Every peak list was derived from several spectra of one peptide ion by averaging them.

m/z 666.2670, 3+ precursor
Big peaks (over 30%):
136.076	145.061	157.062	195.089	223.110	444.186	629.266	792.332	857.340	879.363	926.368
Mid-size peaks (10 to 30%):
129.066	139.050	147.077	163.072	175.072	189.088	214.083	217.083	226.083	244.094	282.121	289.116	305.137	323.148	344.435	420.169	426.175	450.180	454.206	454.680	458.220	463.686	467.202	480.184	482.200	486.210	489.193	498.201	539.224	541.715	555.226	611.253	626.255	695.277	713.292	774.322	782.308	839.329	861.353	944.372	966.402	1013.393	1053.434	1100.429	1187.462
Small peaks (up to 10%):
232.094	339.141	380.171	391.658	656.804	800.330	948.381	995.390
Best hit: SEQHGSSSGSSSSYGQHGSGS
Reliability: confident, 99%
Molecular formula: C76H113N27O37
Bonds covered: 14 of 20
Protein: Hornerin (HRNR, Q86YZ3)
Location: 970-990
Protein's organism: Homo sapiens
Fragment assignments:
m/z 163.072: y2
m/z 444.186: y5
m/z 629.266: y7
m/z 792.332: y8
m/z 879.363: y9
m/z 966.402: y10
m/z 1053.434: y11
m/z 217.083: b2
m/z 482.200: b4
m/z 539.224: b5
m/z 626.255: b6
m/z 713.292: b7
m/z 800.330: b8
m/z 857.340: b9
m/z 944.372: b10
m/z 145.061: y2-H2O
m/z 232.094: y3-H2O
m/z 289.116: y4-H2O
m/z 426.175: y5-H2O
m/z 555.226: y6-NH3
m/z 611.253: y7-H2O
m/z 774.322: y8-H2O
m/z 861.353: y9-H2O
m/z 948.381: y10-H2O
m/z 695.277: b7-H2O
m/z 782.308: b8-H2O
m/z 391.658: b8-H2O^2
m/z 839.329: b9-H2O
m/z 420.169: b9-H2O^2
m/z 926.368: b10-H2O
m/z 463.686: b10-H2O^2
m/z 1013.393: b11-H2O
m/z 1100.429: b12-H2O
m/z 1187.462: b13-H2O
m/z 189.088: a2
m/z 454.206: a4
m/z 147.077: internal SS-CO
m/z 157.062: internal SS-H2O
m/z 175.072: internal SS
m/z 195.089: internal HG
m/z 282.121: internal HGS
m/z 323.148: internal QHG
m/z 339.141: internal HGSG
m/z 380.171: internal GQHG
m/z 486.210: internal YGQH
m/z 136.076: Imm-Y

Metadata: Organism: Homo sapiens. The technique used to fragment the peptides was HCD.